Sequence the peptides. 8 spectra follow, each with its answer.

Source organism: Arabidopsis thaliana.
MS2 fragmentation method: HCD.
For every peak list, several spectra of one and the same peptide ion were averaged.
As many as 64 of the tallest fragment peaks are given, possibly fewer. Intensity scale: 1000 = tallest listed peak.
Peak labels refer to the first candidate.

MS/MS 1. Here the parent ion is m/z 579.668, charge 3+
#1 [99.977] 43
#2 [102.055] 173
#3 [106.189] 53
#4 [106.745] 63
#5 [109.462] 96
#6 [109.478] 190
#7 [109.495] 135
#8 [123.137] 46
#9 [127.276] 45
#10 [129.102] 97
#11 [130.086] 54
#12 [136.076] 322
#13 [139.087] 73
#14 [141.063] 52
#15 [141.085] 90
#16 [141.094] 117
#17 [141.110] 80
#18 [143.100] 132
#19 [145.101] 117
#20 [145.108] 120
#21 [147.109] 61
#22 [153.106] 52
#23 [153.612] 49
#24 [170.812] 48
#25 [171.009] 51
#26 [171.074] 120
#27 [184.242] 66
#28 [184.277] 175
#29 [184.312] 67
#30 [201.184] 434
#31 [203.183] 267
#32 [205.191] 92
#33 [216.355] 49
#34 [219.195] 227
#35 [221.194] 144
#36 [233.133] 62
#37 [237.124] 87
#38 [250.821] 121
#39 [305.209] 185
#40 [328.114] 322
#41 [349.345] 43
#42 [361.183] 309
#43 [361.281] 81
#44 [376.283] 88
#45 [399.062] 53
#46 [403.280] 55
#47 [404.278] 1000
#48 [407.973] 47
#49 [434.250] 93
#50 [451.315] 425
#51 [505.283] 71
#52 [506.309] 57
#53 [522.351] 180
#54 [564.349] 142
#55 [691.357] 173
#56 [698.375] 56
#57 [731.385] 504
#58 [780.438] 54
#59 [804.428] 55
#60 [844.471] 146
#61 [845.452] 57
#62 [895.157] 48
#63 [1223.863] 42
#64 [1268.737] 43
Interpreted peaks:
102.055	imm. E
305.209	intact tag
328.114	int PDD
376.283	a1
404.278	b1
451.315	y1
522.351	y2
731.385	b4
780.438	y4
844.471	b5
Peptide call: [iTRAQ8plex]-VPDDLLEEAK[iTRAQ8plex], near certain, 99%
Modified residues: an iTRAQ 8-plex tag on the N-terminus and an iTRAQ 8-plex tag on K10; Elemental formula: C63[13C]14H129N17[15N]2O25; Calculated monoisotopic mass: 1735.9817 Da; Explained intensity: 36%; Cleavages seen: 6 of 9; Species: Arabidopsis thaliana

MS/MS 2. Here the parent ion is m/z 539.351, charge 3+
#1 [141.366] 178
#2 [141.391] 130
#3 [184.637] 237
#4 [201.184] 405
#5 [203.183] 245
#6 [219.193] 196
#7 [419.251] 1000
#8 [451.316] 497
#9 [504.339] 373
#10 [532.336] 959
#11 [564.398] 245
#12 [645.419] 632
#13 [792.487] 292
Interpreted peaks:
419.251	b1
451.316	y1
504.339	a2
532.336	b2
564.398	y2
645.419	b3
792.487	b4
Peptide call: [iTRAQ8plex]-NLLFFLLK[iTRAQ8plex], near certain, 99%
Modified residues: an iTRAQ 8-plex tag on the N-terminus and an iTRAQ 8-plex tag on K8; Elemental formula: C66[13C]14H130N16[15N]2O16; Calculated monoisotopic mass: 1615.0323 Da; Explained intensity: 74%; Cleavages seen: 6 of 7; Species: Arabidopsis thaliana

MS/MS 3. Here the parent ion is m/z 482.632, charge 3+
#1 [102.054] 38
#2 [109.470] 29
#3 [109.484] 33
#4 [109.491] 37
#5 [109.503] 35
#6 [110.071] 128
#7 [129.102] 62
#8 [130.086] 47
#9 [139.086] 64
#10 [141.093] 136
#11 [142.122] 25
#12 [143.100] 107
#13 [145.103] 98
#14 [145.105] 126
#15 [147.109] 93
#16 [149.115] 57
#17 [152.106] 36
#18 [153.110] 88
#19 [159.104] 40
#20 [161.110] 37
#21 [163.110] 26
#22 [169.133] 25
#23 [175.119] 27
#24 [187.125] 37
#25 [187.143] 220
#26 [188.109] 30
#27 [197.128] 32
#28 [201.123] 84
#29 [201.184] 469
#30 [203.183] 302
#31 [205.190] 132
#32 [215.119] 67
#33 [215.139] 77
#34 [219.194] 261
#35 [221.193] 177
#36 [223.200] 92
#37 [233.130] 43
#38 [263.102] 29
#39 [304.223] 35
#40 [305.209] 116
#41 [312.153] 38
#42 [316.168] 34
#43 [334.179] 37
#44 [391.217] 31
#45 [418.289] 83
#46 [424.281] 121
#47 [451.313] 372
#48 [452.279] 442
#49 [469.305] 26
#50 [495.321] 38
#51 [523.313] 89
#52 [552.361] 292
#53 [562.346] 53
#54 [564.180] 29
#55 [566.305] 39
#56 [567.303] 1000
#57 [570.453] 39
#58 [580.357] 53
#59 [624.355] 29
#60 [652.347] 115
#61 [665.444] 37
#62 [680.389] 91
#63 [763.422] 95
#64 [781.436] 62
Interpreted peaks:
305.209	intact tag
424.281	a1
451.313	y1
452.279	b1
552.361	y2
567.303	b2
665.444	y3
680.389	b3
763.422	b4-H2O
781.436	b4
Peptide call: [iTRAQ8plex]-FDITLTK[iTRAQ8plex], near certain, 99%
Modified residues: an iTRAQ 8-plex tag on the N-terminus and an iTRAQ 8-plex tag on K7; Elemental formula: C53[13C]14H112N14[15N]2O18; Calculated monoisotopic mass: 1444.8751 Da; Explained intensity: 38%; Cleavages seen: 6 of 6; Species: Arabidopsis thaliana

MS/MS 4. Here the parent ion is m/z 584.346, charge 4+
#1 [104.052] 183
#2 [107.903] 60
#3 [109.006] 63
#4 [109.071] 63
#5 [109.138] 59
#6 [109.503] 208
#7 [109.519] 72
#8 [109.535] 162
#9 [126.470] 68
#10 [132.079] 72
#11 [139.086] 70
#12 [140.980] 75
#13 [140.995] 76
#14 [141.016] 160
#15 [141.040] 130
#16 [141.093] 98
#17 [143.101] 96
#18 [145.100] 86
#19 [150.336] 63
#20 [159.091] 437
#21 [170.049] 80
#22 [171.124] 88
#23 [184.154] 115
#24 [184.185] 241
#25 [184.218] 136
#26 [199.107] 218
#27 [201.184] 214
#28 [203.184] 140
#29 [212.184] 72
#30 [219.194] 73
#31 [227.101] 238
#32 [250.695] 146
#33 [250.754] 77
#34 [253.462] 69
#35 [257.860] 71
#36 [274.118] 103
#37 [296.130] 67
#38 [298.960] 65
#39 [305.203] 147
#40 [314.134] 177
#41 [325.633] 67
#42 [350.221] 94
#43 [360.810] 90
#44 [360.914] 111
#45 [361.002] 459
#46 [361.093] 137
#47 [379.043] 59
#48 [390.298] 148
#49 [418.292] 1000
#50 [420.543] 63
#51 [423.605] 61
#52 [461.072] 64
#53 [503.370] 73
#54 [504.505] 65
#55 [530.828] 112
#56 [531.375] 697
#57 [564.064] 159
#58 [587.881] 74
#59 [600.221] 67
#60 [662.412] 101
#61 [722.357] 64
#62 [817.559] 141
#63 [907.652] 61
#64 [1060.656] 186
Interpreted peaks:
104.052	imm. M
159.091	imm. W
314.134	int PES
390.298	a1
418.292	b1
530.828	y6++
531.375	b2
662.412	b3
817.559	y4
1060.656	y6
Peptide call: [iTRAQ8plex]-ILMPESWIGWPLRK[iTRAQ8plex], very likely, 90%
Modified residues: an iTRAQ 8-plex tag on the N-terminus and an iTRAQ 8-plex tag on K14; Elemental formula: C97[13C]14H176N26[15N]2O24S; Calculated monoisotopic mass: 2333.3543 Da; Explained intensity: 35%; Cleavages seen: 5 of 13; Species: Arabidopsis thaliana

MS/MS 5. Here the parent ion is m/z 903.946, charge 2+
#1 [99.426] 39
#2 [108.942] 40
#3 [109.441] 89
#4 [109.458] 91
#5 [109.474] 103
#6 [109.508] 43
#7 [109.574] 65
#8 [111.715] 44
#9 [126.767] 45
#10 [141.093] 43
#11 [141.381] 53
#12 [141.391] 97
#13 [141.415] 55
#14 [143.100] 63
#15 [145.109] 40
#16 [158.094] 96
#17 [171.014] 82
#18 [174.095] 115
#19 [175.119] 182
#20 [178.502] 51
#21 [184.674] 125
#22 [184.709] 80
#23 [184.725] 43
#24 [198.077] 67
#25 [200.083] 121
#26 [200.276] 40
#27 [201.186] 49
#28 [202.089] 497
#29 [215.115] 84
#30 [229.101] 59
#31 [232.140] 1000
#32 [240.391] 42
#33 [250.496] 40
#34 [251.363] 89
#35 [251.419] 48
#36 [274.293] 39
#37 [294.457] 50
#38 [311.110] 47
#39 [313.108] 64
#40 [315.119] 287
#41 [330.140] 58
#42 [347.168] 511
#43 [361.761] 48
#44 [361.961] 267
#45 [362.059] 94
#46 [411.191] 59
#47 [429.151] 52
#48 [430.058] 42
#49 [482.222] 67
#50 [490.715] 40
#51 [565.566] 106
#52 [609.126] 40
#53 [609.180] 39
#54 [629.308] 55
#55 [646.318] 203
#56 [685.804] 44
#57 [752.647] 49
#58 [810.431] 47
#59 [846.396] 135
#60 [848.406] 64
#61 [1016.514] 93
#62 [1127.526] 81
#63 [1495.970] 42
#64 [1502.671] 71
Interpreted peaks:
158.094	y1-NH3
175.119	y1
215.115	y2-NH3
232.140	y2
330.140	y3-NH3
347.168	y3
646.318	y6
846.396	y8
848.406	b5
1127.526	y11-H2O
Peptide call: [iTRAQ8plex]-PMEEGLAEAIDDGR, near certain, 99%
Modified residues: an iTRAQ 8-plex tag on the N-terminus; Elemental formula: C68[13C]7H123N20[15N]O28S; Calculated monoisotopic mass: 1805.8772 Da; Explained intensity: 36%; Cleavages seen: 6 of 13; Species: Arabidopsis thaliana

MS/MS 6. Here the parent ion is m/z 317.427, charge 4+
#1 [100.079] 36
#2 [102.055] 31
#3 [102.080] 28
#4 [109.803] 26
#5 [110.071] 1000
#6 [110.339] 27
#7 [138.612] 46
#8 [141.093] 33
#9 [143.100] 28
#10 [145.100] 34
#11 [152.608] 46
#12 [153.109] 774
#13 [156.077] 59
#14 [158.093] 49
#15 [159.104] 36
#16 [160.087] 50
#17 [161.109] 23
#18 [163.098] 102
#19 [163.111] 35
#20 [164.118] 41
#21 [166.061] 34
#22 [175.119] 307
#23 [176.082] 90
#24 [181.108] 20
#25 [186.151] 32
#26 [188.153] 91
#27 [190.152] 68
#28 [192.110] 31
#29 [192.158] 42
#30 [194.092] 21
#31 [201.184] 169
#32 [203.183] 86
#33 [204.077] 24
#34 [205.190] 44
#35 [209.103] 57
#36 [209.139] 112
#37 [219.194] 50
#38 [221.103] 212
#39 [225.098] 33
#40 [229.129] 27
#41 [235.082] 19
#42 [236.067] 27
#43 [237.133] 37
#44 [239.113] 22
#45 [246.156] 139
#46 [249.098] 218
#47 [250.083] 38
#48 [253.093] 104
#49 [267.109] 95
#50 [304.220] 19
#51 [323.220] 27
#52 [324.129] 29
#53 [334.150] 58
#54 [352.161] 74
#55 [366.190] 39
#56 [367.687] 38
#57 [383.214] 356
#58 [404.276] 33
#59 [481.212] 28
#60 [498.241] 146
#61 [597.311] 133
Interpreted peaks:
102.055	imm. E
110.071	imm. H
158.093	y1-NH3
175.119	y1
181.108	int HA-CO
192.110	y3++
209.103	int HA
209.139	int HV-CO
225.098	int DH-CO
229.129	y2-NH3
237.133	int HV
239.113	int EH-CO
246.156	y2
249.098	int EH-H2O
253.093	int DH
267.109	int EH
324.129	int DHA
352.161	int HVD
366.190	y3-NH3
367.687	y6++
383.214	y3
404.276	b1
481.212	y4-NH3
498.241	y4
597.311	y5
Peptide call: [iTRAQ8plex]-VEHVDHAR, near certain, 99%
Modified residues: an iTRAQ 8-plex tag on the N-terminus; Elemental formula: C47[13C]7H87N18[15N]O16; Calculated monoisotopic mass: 1265.6783 Da; Explained intensity: 55%; Cleavages seen: 7 of 7

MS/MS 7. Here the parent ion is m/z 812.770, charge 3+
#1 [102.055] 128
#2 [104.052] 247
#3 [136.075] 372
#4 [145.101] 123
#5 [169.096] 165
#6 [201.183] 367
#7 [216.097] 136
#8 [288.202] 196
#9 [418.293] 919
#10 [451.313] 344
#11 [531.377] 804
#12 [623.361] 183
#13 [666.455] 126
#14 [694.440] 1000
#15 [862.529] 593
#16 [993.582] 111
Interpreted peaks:
102.055	imm. E
104.052	imm. M
136.075	imm. Y
169.096	int PA
216.097	int SQ
418.293	b1
451.313	y1
531.377	b2
623.361	y3
666.455	a3
694.440	b3
862.529	b5
993.582	b6
Peptide call: [iTRAQ8plex]-LIYPAMEALSQEYGDK[iTRAQ8plex], very likely, 90%
Modified residues: an iTRAQ 8-plex tag on the N-terminus and an iTRAQ 8-plex tag on K16; Elemental formula: C96[13C]14H174N24[15N]2O33S; Calculated monoisotopic mass: 2435.2868 Da; Explained intensity: 88%; Cleavages seen: 7 of 15; Species: Arabidopsis thaliana

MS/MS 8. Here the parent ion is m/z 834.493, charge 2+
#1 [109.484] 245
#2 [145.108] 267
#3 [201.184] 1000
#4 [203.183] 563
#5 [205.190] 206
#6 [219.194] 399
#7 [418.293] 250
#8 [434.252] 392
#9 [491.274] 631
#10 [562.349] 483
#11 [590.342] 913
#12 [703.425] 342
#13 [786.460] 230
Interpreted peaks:
434.252	b1
491.274	b2
562.349	a3
590.342	b3
703.425	b4
786.460	b5-H2O
Peptide call: [iTRAQ8plex]-EGVITIQDGK[iTRAQ8plex], very likely, 90%
Modified residues: an iTRAQ 8-plex tag on the N-terminus and an iTRAQ 8-plex tag on K10; Elemental formula: C59[13C]14H126N18[15N]2O23; Calculated monoisotopic mass: 1666.9715 Da; Explained intensity: 51%; Cleavages seen: 4 of 9